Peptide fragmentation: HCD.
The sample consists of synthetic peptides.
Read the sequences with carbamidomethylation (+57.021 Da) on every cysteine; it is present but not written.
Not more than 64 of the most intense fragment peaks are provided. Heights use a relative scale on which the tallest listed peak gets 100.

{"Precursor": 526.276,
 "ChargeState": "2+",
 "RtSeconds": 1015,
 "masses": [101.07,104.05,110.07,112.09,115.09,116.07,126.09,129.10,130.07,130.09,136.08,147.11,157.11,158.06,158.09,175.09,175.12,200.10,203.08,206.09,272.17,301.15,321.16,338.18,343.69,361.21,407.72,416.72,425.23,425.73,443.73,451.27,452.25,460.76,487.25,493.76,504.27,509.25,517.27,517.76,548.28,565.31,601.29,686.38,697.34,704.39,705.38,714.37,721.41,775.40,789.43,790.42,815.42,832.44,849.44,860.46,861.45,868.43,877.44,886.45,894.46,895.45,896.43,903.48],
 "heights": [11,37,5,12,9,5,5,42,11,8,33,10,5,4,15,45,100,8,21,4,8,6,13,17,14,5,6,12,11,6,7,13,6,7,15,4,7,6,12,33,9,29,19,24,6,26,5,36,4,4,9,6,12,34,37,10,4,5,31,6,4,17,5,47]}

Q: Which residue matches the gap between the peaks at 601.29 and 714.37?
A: Between the peaks lies a gap of 113.08, matching leucine or isoleucine (L/I), for which the residue mass is 113.08.

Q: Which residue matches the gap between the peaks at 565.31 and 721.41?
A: The residue matching the gap of 156.10 is arginine (R), residue mass 156.10.

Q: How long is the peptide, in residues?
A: The peptide is 8 residues long.

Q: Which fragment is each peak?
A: 101.07 Imm-Q, 104.05 Imm-M, 112.09 Imm-R-NH3, 136.08 Imm-Y, 157.11 y1-H2O, 158.09 y1-NH3, 175.09 a2, 175.12 y1, 200.10 AQ internal, 203.08 b2, 301.15 b5 2+, 321.16 y2-NH3, 338.18 y2, 361.21 y5 2+, 416.72 y6-NH3 2+, 425.23 y6 2+, 451.27 y3, 452.25 y7-NH3 2+, 460.76 y7 2+, 487.25 b4, 517.27 precursor-H2O 2+, 517.76 precursor-NH3 2+, 548.28 y4-NH3, 565.31 y4, 601.29 b5, 686.38 a6, 697.34 b6-NH3, 704.39 y5-NH3, 714.37 b6, 721.41 y5, 832.44 y6-NH3, 849.44 a7, 877.44 b7, 903.48 y7-NH3

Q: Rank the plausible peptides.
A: MAQRNLYR
Confidence: near certain, 99%

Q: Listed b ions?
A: b2, b4, b5, b6 and b7.

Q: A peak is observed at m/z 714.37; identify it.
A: m/z 714.37 = b6; the first 6 residues (MAQRNL), charge 1+.

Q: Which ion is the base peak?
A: The peak at m/z 175.12 comes from y1, that is, the last residue (R), charge 1+.

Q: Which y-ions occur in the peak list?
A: y1, y2, y3, y4, y5, y6 and y7.